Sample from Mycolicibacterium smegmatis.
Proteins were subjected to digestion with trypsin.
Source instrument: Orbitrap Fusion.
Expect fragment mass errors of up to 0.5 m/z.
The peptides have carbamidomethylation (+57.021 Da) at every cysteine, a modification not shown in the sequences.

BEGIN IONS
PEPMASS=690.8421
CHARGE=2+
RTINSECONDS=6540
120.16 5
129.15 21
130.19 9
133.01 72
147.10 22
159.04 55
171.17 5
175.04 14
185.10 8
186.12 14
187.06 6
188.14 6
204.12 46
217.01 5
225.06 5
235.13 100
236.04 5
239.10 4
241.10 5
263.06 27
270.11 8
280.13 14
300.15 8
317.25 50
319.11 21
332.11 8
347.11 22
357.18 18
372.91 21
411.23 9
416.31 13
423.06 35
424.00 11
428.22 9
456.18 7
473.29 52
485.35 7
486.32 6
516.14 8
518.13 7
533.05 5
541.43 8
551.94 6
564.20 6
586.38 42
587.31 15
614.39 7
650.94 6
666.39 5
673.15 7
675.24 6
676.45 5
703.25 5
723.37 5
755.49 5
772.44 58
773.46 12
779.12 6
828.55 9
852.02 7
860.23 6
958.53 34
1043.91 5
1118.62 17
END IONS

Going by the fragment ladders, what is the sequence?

From precursor m/z 690.8421 and charge 2+, the neutral mass comes to 1379.670 Da.

y ladder, read from the C-terminal end, beginning with water plus a proton (19.018):
y1 147.10: +128.08 = K/Q
y2 204.12: +57.02 = G
y3 317.25: +113.13 = L/I
y4 416.31: +99.06 = V
y5 473.29: +56.98 = G
y6 586.38: +113.09 = L/I
y7 772.44: +186.06 = W
y8 958.53: +186.09 = W
y9 1118.62: +160.09 = C(+57.02)
Whole peptide (MH+) minus the last y ion: 262.06 = a gap, perhaps D + F, or D + M(+15.99), or M + M, or V + Y

b ions in order from the N-terminus, measured from a proton (1.007):
b2 263.06: +262.05 = a gap, perhaps D + F, or D + M(+15.99), or M + M, or V + Y
b3 423.06: +160.00 = C(+57.02)

Sequence with mass gaps: [gap 262.05]CWWLGVLG(K/Q). Mass does not tell L from I, so L stands for either.

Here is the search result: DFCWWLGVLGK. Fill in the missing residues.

262.05: DF, 262.095 by calculation
Its calculated mass is 1379.670 Da, and the precursor gives 1379.670.

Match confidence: 99%
Fragment assignments: 147.10: y1, 204.12: y2, 317.25: y3, 416.31: y4, 473.29: y5, 586.38: y6, 772.44: y7, 958.53: y8, 1118.62: y9, 263.06: b2, 423.06: b3, 129.15: y1-H2O, 186.12: y2-H2O, 300.15: y3-NH3, 456.18: y5-NH3, 755.49: y7-NH3, 235.13: a2, 120.16: imm. F, 159.04: imm. W, 424.00: b3 M+1, 587.31: y6 M+1, 773.46: y7 M+1